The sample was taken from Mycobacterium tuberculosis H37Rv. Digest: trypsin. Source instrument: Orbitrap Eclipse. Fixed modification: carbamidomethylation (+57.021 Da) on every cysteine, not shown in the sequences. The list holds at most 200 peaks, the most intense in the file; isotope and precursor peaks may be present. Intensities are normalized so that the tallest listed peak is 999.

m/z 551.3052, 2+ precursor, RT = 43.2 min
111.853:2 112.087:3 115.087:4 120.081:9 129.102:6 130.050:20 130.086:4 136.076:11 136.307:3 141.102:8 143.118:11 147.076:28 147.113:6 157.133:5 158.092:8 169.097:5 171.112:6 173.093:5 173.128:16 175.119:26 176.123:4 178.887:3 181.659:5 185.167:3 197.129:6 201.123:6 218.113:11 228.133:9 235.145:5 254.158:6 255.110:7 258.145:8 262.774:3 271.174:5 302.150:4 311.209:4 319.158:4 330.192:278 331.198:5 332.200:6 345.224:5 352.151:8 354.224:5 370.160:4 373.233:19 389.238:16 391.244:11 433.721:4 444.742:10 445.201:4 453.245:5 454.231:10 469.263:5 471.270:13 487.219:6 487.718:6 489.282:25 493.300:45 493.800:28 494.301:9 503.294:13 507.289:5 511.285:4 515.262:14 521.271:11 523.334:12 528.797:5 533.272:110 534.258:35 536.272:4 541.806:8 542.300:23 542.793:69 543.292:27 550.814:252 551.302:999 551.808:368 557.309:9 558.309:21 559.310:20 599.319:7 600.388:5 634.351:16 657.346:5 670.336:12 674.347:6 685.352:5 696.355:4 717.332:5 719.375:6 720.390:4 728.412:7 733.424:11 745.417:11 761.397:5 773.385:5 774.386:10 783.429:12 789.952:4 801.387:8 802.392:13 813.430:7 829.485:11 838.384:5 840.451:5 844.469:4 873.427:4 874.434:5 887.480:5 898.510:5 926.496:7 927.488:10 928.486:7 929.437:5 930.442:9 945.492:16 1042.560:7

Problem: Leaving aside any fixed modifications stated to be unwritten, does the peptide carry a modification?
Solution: The answer is no.

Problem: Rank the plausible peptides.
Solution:
1. RAELEALGSR | 98%

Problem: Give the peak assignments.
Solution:
175.119 y1
503.294 y5
745.417 y7
945.492 y9
599.319 b5
783.429 b7
840.451 b8
927.488 b9
158.092 y1-NH3
302.150 y3-NH3
453.245 b4-NH3
542.300 precursor-H2O^2+
542.793 precursor-NH3^2+
551.302 precursor^2+
112.087 imm(R-NH3)
176.123 y1 isotope
543.292 precursor-NH3^2+ isotope
551.808 precursor^2+ isotope
928.486 b9 isotope

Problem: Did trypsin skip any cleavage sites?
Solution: Yes, 1: after R1.

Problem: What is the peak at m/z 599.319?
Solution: The ion b5 accounts for m/z 599.319: the first 5 residues (RAELE), charge 1+.

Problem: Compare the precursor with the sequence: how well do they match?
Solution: Computed m/z 551.3042, giving +1.8 ppm error.

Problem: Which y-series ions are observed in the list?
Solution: y1, y5, y7 and y9.